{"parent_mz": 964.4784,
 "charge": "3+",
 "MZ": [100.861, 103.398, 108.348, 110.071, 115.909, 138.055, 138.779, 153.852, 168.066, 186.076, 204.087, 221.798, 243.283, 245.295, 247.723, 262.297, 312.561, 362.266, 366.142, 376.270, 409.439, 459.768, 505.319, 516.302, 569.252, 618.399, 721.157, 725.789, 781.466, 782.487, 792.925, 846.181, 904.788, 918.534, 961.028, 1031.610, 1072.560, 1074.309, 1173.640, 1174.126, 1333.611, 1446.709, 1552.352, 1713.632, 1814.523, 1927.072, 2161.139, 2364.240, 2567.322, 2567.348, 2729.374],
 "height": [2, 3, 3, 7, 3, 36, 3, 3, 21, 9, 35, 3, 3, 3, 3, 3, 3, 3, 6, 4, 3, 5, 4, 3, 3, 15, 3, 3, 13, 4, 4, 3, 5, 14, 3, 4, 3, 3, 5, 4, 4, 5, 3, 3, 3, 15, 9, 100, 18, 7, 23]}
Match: [+229.1629]-DN[+730.2644]ATQEEILHYLEK[+229.1629]
Conf.: very likely
Molecular formula: C118[13C]8H201N23[15N]2O51; Matched intensity: 72%; Cleavages seen: 6 of 13; Protein match: Prosaposin (Psap, Q61207); Residues: 79-92; Observed mass: 2890.413 Da
Annotated peaks:
mz,ion
110.07,Imm-H
138.06,ox HexNAc fragment
168.07,ox HexNAc-2H2O
186.08,ox HexNAc-H2O
204.09,ox HexNAc
366.14,ox HexHexNAc
376.27,y(1)
459.77,y(5)²⁺
505.32,y(2)
516.30,y(6)²⁺
618.40,y(3)
781.47,y(4)
918.53,y(5)
1031.61,y(6)
2161.14,Y0
2364.24,Y1
2567.32,Y2
2729.37,Y3

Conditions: Sample: Mus musculus. Conditions of this sample: material: brain myelin; mixed conditions: wild type and FA2H knockout at 6, 13 and 17 months. Cleaved with trypsin. Instrument = LTQ Orbitrap Velos. Peaks come from MaxQuant's processed lists, in which most multiply charged fragments are given as 1+.